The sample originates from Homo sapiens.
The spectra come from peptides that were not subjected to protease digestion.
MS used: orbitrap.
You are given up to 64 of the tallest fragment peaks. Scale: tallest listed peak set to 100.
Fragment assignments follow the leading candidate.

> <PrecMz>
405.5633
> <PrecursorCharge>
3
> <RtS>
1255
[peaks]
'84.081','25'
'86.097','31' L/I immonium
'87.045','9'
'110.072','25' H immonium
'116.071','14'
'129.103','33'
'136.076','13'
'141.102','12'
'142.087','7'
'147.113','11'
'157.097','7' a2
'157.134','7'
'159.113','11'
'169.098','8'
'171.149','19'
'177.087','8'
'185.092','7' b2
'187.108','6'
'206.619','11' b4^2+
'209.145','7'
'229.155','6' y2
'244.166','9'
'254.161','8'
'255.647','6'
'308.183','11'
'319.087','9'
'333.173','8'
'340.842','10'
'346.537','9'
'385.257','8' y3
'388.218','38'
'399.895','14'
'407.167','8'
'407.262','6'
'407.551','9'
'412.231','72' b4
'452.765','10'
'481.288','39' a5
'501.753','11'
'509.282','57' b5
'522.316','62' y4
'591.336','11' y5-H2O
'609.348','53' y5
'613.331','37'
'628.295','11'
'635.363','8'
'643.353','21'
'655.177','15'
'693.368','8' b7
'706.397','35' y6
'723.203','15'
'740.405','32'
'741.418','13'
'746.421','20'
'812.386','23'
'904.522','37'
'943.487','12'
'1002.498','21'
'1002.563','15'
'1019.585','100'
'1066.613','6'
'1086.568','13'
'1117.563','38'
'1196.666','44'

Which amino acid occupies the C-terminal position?
Leucine or isoleucine, written L/I.

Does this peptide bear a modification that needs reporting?
No modification to report.

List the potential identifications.
SPRAPPSHRPL (confidence 0.99)

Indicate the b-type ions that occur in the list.
b2, b4, b5 and b7.

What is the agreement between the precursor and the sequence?
The theoretical value, m/z 405.5633, yields a relative error of +0.1 ppm.

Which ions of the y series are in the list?
y2, y3, y4, y5 and y6.

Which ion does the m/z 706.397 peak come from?
m/z 706.397 is identified as y6, representing the last 6 residues (PSHRPL), charge 1+.